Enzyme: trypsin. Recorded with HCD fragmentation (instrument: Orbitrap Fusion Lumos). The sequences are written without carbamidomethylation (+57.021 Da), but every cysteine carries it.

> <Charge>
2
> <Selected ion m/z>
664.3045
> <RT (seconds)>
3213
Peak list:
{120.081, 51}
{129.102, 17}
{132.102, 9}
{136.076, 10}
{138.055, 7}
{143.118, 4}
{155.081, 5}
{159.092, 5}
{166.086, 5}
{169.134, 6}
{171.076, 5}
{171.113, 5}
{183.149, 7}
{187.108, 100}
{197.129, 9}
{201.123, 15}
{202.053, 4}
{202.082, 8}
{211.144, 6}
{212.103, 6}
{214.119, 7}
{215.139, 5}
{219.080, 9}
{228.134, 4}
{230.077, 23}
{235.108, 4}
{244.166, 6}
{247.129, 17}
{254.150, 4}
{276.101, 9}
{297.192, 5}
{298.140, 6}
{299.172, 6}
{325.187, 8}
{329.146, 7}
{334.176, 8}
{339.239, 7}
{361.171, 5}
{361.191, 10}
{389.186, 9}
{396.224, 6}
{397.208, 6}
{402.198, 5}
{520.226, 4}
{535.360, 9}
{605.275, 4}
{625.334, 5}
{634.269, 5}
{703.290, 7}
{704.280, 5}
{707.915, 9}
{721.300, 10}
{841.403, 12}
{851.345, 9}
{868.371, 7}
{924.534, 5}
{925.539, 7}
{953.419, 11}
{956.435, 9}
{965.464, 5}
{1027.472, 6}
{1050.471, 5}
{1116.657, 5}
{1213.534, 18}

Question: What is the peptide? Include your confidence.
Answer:
1. AM(+15.99)GIMNSFVNDI (prob. 99%)

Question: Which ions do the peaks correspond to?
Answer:
imm F: 120.081
y1: 132.102
b2-CH4SO: 155.081
b3-CH4SO: 212.103
b2: 219.080
y2: 247.129
b3: 276.101
b4-CH4SO: 325.187
internal VND: 329.146
internal SFV: 334.176
y3: 361.171
a4: 361.191
b4: 389.186
b5: 520.226
b6: 634.269
b7-H2O: 703.290
b7-NH3: 704.280
b7: 721.300
b8-NH3: 851.345
b8: 868.371